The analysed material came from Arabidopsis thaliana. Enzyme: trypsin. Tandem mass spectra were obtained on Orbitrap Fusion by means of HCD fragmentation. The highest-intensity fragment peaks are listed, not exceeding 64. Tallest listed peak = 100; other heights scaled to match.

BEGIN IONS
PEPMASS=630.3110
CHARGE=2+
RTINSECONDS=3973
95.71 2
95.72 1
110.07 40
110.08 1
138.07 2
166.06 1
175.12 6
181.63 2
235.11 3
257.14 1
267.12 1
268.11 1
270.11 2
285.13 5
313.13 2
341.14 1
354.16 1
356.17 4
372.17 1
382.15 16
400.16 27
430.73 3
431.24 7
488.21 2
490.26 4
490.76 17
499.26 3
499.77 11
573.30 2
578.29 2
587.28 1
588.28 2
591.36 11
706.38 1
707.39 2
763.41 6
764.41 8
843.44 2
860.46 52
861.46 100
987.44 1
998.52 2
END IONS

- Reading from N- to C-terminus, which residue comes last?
  Arginine (R).

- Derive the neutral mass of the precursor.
  It comes to 1258.607 Da, via (m/z − 1.00728) × 2.

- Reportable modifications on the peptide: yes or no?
  Negative.

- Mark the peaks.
  175.12 -> y1+ +R, 591.36 -> y5+, 706.38 -> y6+ +D, 763.41 -> y7+ +G, 860.46 -> y8+ +P, 430.73 -> y8++, 499.26 -> y9++ +H, 400.16 -> b3+ +DFH, 843.44 -> y8-NH3+, 490.26 -> y9-H2O++, 382.15 -> b3-H2O+, 372.17 -> a3+, 257.14 -> int(FH-CO), 270.11 -> int(PGD), 285.13 -> int(FH), 341.14 -> int(PGDA), 488.21 -> int(PGDAF), 587.28 -> int(PGDAFV), 110.07 -> Imm-H

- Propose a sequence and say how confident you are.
  DFHPGDAFVVR
Conf.: 0.99

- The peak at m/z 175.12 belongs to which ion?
  m/z 175.12 is labelled y1+, which refers to the last residue (R), charge 1+.

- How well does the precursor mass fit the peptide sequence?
  Error in ppm: -1.6 (calculated m/z 630.3120).

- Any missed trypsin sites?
  The peptide contains none.